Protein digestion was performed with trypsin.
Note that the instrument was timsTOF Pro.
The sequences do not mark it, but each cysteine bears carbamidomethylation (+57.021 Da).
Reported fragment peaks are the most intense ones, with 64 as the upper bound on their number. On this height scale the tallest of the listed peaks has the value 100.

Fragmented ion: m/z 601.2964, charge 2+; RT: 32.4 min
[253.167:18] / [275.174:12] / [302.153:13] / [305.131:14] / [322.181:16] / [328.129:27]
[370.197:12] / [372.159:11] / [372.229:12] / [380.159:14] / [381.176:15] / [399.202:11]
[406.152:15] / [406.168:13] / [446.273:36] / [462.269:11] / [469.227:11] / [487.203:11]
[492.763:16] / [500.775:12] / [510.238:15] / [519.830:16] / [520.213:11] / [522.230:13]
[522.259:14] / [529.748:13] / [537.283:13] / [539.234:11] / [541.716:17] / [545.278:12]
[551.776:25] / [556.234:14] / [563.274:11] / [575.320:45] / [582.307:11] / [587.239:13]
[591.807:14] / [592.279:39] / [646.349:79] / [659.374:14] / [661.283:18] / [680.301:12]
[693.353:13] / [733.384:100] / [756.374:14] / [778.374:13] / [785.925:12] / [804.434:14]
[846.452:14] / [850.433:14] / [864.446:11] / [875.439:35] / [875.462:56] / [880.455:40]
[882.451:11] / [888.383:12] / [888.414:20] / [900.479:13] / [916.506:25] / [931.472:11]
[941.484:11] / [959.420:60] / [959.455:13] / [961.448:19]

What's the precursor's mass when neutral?
1200.578 Da, obtained as 2 × (m/z − 1.00728).

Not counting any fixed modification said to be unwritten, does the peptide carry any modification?
None to report.

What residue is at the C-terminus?
R, arginine.

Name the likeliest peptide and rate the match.
1) GTYFSAESALR 99%

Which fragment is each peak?
446.273 → y4
575.320 → y5
646.349 → y6
733.384 → y7
880.455 → y8
522.259 → y9++
556.234 → b5
592.279 → precursor-H2O++

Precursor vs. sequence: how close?
Expected m/z 601.2960; deviation +0.6 ppm.

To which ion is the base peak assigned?
For m/z 733.384, the assignment is y7: the last 7 residues (SAESALR), charge 1+.

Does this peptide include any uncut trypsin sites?
None were missed.